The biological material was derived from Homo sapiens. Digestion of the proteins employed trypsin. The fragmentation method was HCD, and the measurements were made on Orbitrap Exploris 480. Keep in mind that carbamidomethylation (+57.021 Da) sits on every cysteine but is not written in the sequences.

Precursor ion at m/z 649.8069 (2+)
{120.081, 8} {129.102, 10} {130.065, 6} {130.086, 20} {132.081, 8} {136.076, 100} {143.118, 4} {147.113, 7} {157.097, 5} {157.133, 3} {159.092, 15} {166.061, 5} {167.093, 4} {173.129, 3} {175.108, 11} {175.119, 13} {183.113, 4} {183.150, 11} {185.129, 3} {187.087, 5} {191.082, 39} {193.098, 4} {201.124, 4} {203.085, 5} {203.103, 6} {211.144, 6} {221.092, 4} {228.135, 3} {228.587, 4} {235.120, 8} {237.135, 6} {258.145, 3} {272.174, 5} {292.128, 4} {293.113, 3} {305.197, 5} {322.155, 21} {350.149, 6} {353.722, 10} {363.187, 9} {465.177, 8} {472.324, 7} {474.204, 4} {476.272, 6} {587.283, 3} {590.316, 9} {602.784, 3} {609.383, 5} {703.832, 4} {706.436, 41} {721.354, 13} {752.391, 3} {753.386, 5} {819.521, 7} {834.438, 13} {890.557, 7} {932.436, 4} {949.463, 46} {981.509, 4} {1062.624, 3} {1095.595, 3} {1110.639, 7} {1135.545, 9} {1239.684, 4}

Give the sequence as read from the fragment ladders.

With m/z 649.8069 and charge 2+, the precursor has a neutral mass of 1297.599 Da.

Take water plus a proton (19.018) as the start and read the y series from the C-terminus:
y1 147.113: +128.095 = K
y3 363.187: +216.074 = a gap consistent with D + T, or E + S
y4 476.272: +113.085 = L/I
y5 590.316: +114.044 = N
y6 721.354: +131.038 = M
y7 834.438: +113.084 = L/I
y8 949.463: +115.025 = D
y9 1135.545: +186.082 = W
MH+ minus the last y ion: 163.06 = Y

b series, read from the N-terminus, starting from a proton (1.007):
b2 350.149: +349.142 = a gap consistent with W + Y
b3 465.177: +115.028 = D

What the steps support is YWDLMNL[gap 216.074]K; they leave the rest open. Each L may be isoleucine.

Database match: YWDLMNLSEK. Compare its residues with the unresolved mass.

216.074 Da is SE, whose residues add up to 216.075.
Its calculated mass is 1297.601 Da, and the precursor gives 1297.599.

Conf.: 0.99
What each peak is: 129.102 y1-H2O; 130.086 y1-NH3; 136.076 imm(Y); 147.113 y1; 159.092 imm(W); 173.129 int LS-CO; 183.113 int LS-H2O; 201.124 int LS; 228.135 int NL; 258.145 y2-H2O; 322.155 a2; 350.149 b2; 363.187 y3; 465.177 b3; 474.204 int DLMN; 476.272 y4; 590.316 y5; 721.354 y6; 834.438 y7; 932.436 y8-NH3; 949.463 y8; 1135.545 y9